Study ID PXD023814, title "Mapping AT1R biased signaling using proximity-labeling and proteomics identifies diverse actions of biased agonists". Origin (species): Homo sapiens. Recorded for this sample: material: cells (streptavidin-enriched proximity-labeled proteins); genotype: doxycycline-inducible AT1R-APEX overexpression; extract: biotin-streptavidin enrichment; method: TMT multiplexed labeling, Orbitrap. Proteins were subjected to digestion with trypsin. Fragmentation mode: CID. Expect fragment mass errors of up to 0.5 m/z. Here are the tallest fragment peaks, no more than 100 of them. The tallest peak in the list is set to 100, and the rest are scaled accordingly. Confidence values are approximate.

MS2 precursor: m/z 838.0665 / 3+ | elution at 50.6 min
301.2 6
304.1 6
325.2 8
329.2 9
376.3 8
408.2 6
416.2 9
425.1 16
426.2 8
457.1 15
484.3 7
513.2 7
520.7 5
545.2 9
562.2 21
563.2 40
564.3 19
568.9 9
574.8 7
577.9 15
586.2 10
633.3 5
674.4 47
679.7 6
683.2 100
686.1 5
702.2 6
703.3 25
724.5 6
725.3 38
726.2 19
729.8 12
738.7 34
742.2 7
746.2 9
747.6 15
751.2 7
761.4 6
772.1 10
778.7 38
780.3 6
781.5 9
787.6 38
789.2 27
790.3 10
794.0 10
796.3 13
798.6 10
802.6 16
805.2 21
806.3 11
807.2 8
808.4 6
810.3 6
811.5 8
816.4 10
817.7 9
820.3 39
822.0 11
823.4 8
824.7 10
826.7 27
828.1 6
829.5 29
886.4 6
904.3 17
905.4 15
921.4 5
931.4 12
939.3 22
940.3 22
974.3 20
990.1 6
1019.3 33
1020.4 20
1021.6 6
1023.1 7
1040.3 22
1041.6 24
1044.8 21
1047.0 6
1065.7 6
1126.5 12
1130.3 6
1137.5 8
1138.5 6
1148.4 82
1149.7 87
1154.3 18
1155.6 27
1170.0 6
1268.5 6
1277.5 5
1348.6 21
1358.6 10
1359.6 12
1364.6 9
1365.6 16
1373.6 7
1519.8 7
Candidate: (+229.16)-VSFPEDDEPLNTVDYHYSR (prob. 99%)
Modified residues: a TMT 6/10/11-plex tag on the N-terminus | Formula: C109[13C]4H163N26[15N]O38 | Mass error: +0.8 ppm | Intensity explained: 44% | Cleavages seen: 13 of 18 | Protein: Semaphorin-6D (SEMA6D, Q8NFY4) | Species: Homo sapiens | Neutral mass: 2511.178 Da | Order taken from the database: P4-E5, P9-L10, V13-D14, Y17-R19
What each peak is: a1 at 301.2; b1 at 329.2; b2 at 416.2; y3 at 425.1; y8^2+ at 520.7; b3-H2O or y4-NH3 at 545.2; y4 at 562.2; b3 at 563.2; b3 iso1 at 564.3; y9^2+ at 577.9; b10^2+ at 679.7; y11^2+ at 683.2; y5 at 725.3; y5 iso1 at 726.2; y12^2+ at 747.6; b12^2+ at 787.6; b5 at 789.2; b5 iso1 at 790.3; y13^2+ at 805.2; b6-H2O at 886.4; b6 at 904.3; y7-H2O at 921.4; y7 at 939.3; b7 at 1019.3; b7 iso1 at 1020.4; y8 at 1040.3; b16^2+ at 1044.8; b8-H2O at 1130.3; b8 at 1148.4; y9 at 1154.3; b10 at 1358.6; y11 at 1364.6